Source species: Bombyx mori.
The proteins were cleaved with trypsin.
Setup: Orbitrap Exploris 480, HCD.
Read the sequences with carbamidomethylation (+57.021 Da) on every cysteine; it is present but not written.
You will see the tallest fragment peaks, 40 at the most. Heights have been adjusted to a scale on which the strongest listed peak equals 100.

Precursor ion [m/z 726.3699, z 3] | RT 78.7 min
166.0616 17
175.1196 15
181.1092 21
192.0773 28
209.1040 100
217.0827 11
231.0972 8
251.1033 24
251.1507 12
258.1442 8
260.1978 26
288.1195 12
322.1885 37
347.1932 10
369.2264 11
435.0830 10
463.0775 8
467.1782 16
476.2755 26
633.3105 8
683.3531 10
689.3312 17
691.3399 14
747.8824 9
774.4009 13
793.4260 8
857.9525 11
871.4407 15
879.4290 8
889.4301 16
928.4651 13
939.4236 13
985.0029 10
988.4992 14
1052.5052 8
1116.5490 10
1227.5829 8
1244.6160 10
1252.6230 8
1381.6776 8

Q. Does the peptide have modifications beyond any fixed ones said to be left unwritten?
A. Modifications to report: none.

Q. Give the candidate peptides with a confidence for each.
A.
1. AHLVFDIHQQVDGLQEAEK (0.99)

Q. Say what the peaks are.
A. 181.1092 = a2, 209.1040 = b2, 251.1507 = int(HL), 258.1442 = y2-H2O, 322.1885 = b3, 347.1932 = y3, 683.3531 = b6, 691.3399 = y12²⁺, 747.8824 = y13²⁺, 774.4009 = y7, 889.4301 = y8, 928.4651 = y16²⁺, 985.0029 = y17²⁺, 988.4992 = y9, 1116.5490 = y10, 1227.5829 = y11-NH3, 1244.6160 = y11, 1381.6776 = y12

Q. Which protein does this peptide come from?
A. Adenylosuccinate synthetase (A0A8R2R9Y5), residues 132 to 150.

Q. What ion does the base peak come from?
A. What appears at m/z 209.1040 is b2, namely the first 2 residues (AH), charge 1+.

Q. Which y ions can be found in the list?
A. y3, y7, y8, y9, y10, y11, y12, y13, y16 and y17.

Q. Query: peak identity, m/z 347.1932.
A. The identity of the m/z 347.1932 peak is y3: the last 3 residues (AEK), charge 1+.